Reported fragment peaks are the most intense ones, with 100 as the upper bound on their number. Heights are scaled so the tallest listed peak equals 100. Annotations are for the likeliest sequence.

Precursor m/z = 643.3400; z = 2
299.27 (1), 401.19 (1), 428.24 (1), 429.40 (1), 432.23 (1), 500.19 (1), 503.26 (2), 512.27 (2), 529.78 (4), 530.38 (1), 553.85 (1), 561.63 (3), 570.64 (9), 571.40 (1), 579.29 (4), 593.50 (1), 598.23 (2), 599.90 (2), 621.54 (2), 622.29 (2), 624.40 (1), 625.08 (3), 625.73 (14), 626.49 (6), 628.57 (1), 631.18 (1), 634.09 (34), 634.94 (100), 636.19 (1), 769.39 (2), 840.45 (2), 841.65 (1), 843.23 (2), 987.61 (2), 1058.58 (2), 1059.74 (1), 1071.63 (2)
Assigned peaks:
ion	m/z
y6	769.39
y7 +A	840.45
y9++ +AF	529.78
y10++ +V	579.29
y5-H2O	622.29
b10++ or y10-H2O++	570.64
parent-H2O++	634.09
y7 M+1	841.65
Peptide candidates:
1. QVAFAEHAREK: near certain
Modifications: none; Elemental formula: C56H88N18O17; Share of listed intensity explained: 27%; Backbone bonds with an ion: 4 of 10; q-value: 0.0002; Protein match: Chaperonin GroEL (groEL, A0A1E7YW66); Organism: Acidithiobacillus caldus; Observed mass: 1284.665 Da; Stretches of unproven order: A3-F4, E6-K11

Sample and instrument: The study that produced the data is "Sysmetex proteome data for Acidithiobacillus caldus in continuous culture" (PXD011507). The specimen is from Acidithiobacillus caldus. The sample: strain: DSM 8584; genome: GCF_000175575.2; setting: axenic continuous culture, 38 °C; medium: Mackintosh basal salt medium with 5 mM potassium tetrathionate, pH 2.0. Cleaved with trypsin. Fragmentation by CID; spectra measured on LTQ Orbitrap Elite. Fragments were measured at unit resolution, so match them within 0.5 m/z.